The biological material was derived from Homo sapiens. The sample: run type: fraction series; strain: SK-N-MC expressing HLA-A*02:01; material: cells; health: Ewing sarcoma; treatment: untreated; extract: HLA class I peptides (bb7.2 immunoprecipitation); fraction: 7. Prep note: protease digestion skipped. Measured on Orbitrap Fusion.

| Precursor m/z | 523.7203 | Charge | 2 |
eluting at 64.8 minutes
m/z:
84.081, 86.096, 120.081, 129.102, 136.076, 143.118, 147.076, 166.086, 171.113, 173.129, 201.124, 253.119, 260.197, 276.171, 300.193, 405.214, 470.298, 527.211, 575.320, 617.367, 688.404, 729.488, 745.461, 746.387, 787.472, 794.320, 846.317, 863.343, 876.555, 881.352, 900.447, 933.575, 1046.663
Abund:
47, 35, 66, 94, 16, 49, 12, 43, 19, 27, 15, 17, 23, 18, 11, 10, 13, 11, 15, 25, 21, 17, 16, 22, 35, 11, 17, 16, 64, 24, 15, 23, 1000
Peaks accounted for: 86.10: imm L/I, 120.08: imm F, 136.08: imm Y, 166.09: y1+, 173.13: a2+, 201.12: b2+, 253.12: y2+, 794.32: b7+, 846.32: y7+, 863.34: b8-H2O+, 881.35: b8+
Putative IDs: {"SIYEGDESF": 0.90}
Chemical formula: C46H63N9O19
Theoretical neutral mass: 1045.4240 Da
Mass error: +1.9 ppm
Cleavages seen: 3 of 8
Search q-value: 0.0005
Protein match: RWD domain-containing protein 4 (RWDD4, Q6NW29)
Residues: 16-24
Order taken from the database: S1-I2, Y3-E7